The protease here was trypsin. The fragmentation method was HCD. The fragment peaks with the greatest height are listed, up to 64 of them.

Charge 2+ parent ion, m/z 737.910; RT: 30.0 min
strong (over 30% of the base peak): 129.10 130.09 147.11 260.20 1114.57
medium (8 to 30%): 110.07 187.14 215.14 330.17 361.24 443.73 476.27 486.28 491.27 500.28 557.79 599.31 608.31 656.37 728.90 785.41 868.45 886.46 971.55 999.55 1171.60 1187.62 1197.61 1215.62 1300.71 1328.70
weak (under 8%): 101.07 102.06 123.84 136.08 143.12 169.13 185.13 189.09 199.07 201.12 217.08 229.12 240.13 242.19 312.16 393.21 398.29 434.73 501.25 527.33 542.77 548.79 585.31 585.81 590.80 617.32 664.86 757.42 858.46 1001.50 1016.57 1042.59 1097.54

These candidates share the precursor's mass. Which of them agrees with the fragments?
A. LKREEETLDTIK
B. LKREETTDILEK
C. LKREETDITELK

Select A (LKREEETLDTIK). Matching the b and y ions to the spectrum gives 21 for A, 10 for B and 12 for C.

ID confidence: 0.99
Peak identities:
mz,ion
147.11,y1
129.10,y1-H2O
130.09,y1-NH3
1114.57,b9
260.20,y2
361.24,y3
557.79,b9^2
187.14,internal TL-CO
1197.61,b10-H2O
1215.62,b10
500.28,b8^2
1300.71,a11
785.41,b6
728.90,parent-H2O^2
868.45,b7-H2O
608.31,b10^2
999.55,b8
886.46,b7
215.14,internal TL
599.31,b10-H2O^2
971.55,a8
476.27,y4
443.73,b7^2
330.17,internal TLD
491.27,b8-H2O^2
1328.70,b11
656.37,b5
1187.62,a10
434.73,b7-H2O^2
398.29,b3
217.08,internal DT
548.79,b9-H2O^2
242.19,b2
201.12,internal LD-CO
527.33,b4
858.46,a7
199.07,internal DT-H2O
664.86,b11^2
229.12,internal LD
312.16,internal TLD-H2O
757.42,a6
102.06,imm E
189.09,internal DT-CO
1097.54,b9-NH3
617.32,y10^2
393.21,b6^2